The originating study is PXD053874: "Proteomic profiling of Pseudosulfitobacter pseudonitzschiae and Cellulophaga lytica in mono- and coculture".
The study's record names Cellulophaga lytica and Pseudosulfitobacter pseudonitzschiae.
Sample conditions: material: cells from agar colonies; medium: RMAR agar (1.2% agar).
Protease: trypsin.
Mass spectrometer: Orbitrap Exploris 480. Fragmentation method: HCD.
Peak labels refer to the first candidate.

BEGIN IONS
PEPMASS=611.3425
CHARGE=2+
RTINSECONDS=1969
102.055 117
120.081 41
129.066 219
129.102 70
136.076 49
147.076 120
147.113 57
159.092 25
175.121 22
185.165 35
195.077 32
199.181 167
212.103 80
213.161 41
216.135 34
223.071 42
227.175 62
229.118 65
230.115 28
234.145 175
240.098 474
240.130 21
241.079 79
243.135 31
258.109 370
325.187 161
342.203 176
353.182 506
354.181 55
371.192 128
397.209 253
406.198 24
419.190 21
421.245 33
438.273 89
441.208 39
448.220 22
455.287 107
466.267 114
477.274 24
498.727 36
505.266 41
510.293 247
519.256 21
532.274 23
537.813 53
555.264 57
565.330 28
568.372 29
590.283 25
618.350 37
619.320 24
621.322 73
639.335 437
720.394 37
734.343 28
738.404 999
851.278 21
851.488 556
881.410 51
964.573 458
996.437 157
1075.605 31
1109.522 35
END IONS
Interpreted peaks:
- y1 +K, 147.113
- y2 +S, 234.145
- y3 +Y, 397.209
- y4 +L, 510.293
- y5 +E, 639.335
- y6 +V, 738.404
- y7 +I, 851.488
- y8 +L, 964.573
- b2 +EQ, 258.109
- b3 +L, 371.192
- y1-H2O, 129.102
- y2-H2O, 216.135
- y5-H2O, 621.322
- y6-H2O, 720.394
- y9-NH3, 1075.605
- y9-H2O++, 537.813
- b2-H2O, 240.098
- b2-NH3, 241.079
- b3-H2O, 353.182
- b4-H2O, 466.267
- b5-H2O, 565.330
- a1, 102.055
- a2, 230.115
- int. IV-CO, 185.165
- int. LI-CO, 199.181
- int. IV, 213.161
- int. LI, 227.175
- int. VE, 229.118
- int. EL, 243.135
- int. IVE, 342.203
- int. ELY, 406.198
- int. LIVE, 455.287
- int. VELY, 505.266
- immonium Y, 136.076
Potential peptides:
#1 EQLIVELYSK [99%]
Elemental formula: C56H92N12O18 | Mass error: +4.2 ppm | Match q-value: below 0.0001 | Protein match: Small ribosomal subunit protein uS4 (rpsD, F0RF17) | Residues: 192-201 | Order not fixed by the main ion series: E1-Q2